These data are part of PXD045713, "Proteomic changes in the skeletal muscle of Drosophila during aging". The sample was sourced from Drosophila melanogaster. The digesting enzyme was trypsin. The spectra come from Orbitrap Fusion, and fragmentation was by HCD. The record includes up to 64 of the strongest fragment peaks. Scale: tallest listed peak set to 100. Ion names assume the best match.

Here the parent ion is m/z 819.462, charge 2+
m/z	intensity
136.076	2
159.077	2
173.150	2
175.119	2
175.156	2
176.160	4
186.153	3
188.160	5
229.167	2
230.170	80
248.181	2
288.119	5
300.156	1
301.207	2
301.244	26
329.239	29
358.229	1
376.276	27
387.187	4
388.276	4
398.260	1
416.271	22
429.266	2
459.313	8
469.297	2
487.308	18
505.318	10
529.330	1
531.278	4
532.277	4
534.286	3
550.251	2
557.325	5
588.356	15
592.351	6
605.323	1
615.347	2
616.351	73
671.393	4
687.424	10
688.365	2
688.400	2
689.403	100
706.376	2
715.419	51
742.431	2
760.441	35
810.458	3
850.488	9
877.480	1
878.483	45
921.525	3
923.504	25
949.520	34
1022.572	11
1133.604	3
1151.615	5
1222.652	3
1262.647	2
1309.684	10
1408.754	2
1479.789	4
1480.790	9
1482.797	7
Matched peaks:
376.276 → y1 +K[+229.1629]
505.318 → y2 +E
592.351 → y3 +S
689.403 → y4 +P
760.441 → y5 +A
923.504 → y6 +Y
1022.572 → y7 +V
1151.615 → y8 +E
1222.652 → y9 +A
1309.684 → y10 +S
329.239 → b1 +[+229.1629]-V
416.271 → b2 +S
487.308 → b3 +A
616.351 → b4 +E
715.419 → b5 +V
878.483 → b6 +Y
949.520 → b7 +A
1133.604 → b9 +PS
1262.647 → b10 +E
671.393 → y4-18
742.431 → y5-18
398.260 → b2-18
469.297 → b3-18
301.244 → a1
388.276 → a2
459.313 → a3
588.356 → a4
687.424 → a5
850.488 → a6
921.525 → a7
810.458 → precursor-18^2+
159.077 → int SA
288.119 → int SAE
300.156 → int AEV
387.187 → int SAEV
136.076 → immonium Y
230.170 → intact tag
Top candidate: [+229.1629]-VSAEVYAPSEK[+229.1629] 99%
PTMs: a TMT 6/10/11-plex tag on the N-terminus and a TMT 6/10/11-plex tag on K11 | Elemental formula: C68[13C]8H122N14[15N]2O23 | Intensity explained: 90% | Bonds covered: 10 of 10 | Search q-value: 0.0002 | Precursor neutral mass: 1636.909 Da | Residues the ladder does not order: none